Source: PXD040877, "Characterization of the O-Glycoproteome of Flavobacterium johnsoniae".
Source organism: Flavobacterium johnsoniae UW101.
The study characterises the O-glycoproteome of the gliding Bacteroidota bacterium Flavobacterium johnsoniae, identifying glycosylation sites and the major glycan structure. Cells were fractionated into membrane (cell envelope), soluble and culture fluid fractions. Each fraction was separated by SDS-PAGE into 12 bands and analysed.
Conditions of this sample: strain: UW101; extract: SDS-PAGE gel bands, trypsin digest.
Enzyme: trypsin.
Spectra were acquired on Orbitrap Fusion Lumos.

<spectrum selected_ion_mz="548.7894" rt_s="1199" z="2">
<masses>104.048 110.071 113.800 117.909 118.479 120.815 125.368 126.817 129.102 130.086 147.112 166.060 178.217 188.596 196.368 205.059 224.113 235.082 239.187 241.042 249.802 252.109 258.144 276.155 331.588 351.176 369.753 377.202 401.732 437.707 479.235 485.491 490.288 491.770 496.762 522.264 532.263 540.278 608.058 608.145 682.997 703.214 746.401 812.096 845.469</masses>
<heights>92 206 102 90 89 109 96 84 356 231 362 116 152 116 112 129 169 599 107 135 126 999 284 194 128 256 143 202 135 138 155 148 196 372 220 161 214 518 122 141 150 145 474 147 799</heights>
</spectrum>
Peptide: NHVQQLTEK
Reliability: 99%
Alternative assignments: none in contention
Modifications: none
Error: -2.8 ppm
Matched intensity: 64%
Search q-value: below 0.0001
Protein match: Two component transcriptional regulator, winged helix family (Fjoh_4521, A5FB99)
What each peak is: b2 = 252.109, y7 = 845.469, b2-17 = 235.082, prec-17^2+ = 540.278, y6 = 746.401, y8^2+ = 491.770, y1 = 147.112, y1-18 = 129.102, y2-18 = 258.144, b3 = 351.176, y1-17 = 130.086, H immonium = 110.071, y3 = 377.202, y4 = 490.288, y2 = 276.155, a2 = 224.113, b4 = 479.235